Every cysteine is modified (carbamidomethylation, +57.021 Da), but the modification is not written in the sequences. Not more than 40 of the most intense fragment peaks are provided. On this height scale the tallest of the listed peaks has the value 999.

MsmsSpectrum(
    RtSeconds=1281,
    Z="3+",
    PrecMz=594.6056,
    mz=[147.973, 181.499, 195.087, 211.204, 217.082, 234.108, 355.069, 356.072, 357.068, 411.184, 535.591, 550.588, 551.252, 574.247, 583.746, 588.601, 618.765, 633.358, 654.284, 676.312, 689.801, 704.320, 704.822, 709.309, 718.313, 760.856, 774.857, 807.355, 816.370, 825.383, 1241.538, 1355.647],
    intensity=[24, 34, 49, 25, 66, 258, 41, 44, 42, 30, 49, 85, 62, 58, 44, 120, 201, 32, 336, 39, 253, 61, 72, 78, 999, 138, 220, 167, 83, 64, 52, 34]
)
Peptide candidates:
* HGPTYGGHPTCAAAGLTN	good
PTMs: only the fixed ones; Elemental formula: C75H112N24O25S; Monoisotopic mass: 1780.7951 Da; Precursor mass error: -0.1 ppm; Intensity explained: 76%; Bonds covered: 8 of 17; Protein match: L-lysine--8-amino-7-oxononanoate transaminase (bioK2, A0A0D8FS89); Position in protein: 288-305; Organism: Ferrimicrobium acidiphilum; Order not shown by the fragments: H1-G2, P3-H8, P9-A12
Fragment assignments:
195.09 b2
217.08 y2-NH3
234.11 y2
574.25 b11-H2O^2
588.60 parent-H2O^3
618.77 b12^2
654.28 b13^2
689.80 b14^2
709.31 b15-H2O^2
718.31 b15^2
774.86 b16^2
807.36 b8
816.37 b17-H2O^2
825.38 b17^2

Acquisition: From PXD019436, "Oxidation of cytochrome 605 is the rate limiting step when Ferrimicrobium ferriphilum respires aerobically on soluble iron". Sample from Ferrimicrobium acidiphilum DSM 19497. Sample conditions: strain: DSM 19497; material: cells. Protease used: trypsin. Instrument: Orbitrap Fusion, HCD.